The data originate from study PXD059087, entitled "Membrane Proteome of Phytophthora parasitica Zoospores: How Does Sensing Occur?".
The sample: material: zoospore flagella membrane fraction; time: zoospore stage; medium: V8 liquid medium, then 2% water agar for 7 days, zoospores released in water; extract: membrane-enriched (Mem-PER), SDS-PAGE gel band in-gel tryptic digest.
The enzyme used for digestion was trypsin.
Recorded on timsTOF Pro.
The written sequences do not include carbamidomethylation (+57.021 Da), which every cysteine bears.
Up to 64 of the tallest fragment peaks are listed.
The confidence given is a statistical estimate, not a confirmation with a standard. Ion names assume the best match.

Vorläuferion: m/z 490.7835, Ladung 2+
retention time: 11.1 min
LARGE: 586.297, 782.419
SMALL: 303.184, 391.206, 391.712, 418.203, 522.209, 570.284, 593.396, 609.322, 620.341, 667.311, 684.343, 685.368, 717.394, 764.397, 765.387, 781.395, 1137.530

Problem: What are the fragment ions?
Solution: 391.712 [y7^2+]; 418.203 [y3]; 586.297 [y5]; 685.368 [y6]; 764.397 [y7-H2O]; 765.387 [y7-NH3]; 782.419 [y7]

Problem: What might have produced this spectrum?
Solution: VVPVPADQR, probability 99%